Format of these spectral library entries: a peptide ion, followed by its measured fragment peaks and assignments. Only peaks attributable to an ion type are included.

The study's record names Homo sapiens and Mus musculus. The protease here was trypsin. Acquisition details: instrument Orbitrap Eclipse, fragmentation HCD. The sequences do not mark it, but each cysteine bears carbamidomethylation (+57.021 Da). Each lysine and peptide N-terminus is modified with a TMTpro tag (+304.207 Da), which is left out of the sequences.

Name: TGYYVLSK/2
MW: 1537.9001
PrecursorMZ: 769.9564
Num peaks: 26
136.076 16 imm Y
305.215 38 tag ion
327.134 3 internal YY
378.268 8 a1
384.156 11 internal GYY
406.262 27 b1
445.273 3 b2-H2O
451.320 44 y1
463.284 28 b2
483.224 6 internal GYYV
538.352 53 y2
598.352 40 a3
626.347 69 b3
651.436 45 y3
750.505 24 y4
761.416 36 a4
789.410 100 b4
860.483 18 a5
888.478 74 b5
913.567 15 y5
973.573 4 a6
1001.563 33 b6
1070.584 3 b7-H2O
1076.632 4 y6
1088.594 9 b7
1133.651 9 y7
Assignment confidence: high, 99%

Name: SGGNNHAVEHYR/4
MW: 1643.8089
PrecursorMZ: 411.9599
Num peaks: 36
136.076 37 imm Y
158.092 26 y1-NH3
175.119 100 y1
181.108 11 internal HA-CO
209.103 20 internal HA
238.124 20 y3²⁺
249.098 28 internal EH-H2O
252.109 10 internal NH
267.109 23 internal EH
273.135 20 internal HY-CO
293.640 8 y4-H2O²⁺
301.129 17 internal HY
305.215 46 tag ion
321.156 24 y2-NH3
338.182 94 y2
364.252 12 a1
366.177 8 internal VEH
392.247 34 b1
427.708 13 b6-NH3²⁺
430.172 8 internal EHY
436.221 14 b6²⁺
437.214 11 internal HAVE
449.268 42 b2
458.215 20 y3-NH3
475.241 64 y3
478.295 8 a3
506.289 33 b3
586.273 22 y4-H2O
592.338 7 a4
604.284 45 y4
620.332 26 b4
703.352 39 y5
706.380 10 a5
717.348 12 b5-NH3
734.375 41 b5
774.389 49 y6
Assignment confidence: high, 99%

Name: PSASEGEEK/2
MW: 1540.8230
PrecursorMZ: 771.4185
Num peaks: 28
305.214 100 tag ion
374.273 6 a1
451.320 76 y1
461.304 16 a2
471.290 6 b2-H2O
489.299 54 b2
532.342 35 a3
542.327 12 b3-H2O
560.336 57 b3
580.363 44 y2
619.373 13 a4
647.369 41 b4
709.405 20 y3
748.415 26 y4-H2O
758.399 9 b5-H2O
762.415 12 prec-H2O²⁺
766.426 73 y4
776.411 73 b5
833.432 32 b6
877.458 8 y5-H2O
895.467 32 y5
934.478 13 a7
962.474 55 b7
982.500 51 y6
1053.538 29 y7
1063.519 10 a8
1091.517 44 b8
1140.569 14 y8
Assignment confidence: high, 99%

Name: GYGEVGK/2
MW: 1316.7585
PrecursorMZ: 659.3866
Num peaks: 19
305.215 37 tag ion
350.135 5 internal YGE
362.236 5 b1
451.320 100 y1
497.304 4 a2
508.342 15 y2
525.300 3 b2
554.326 16 a3
582.321 19 b3
607.410 6 y3
650.873 5 prec-NH3²⁺
683.369 6 a4
711.363 20 b4
736.453 18 y4
782.436 4 a5
793.474 5 y5
810.431 7 b5
839.458 16 a6
867.453 54 b6
Assignment confidence: high, 99%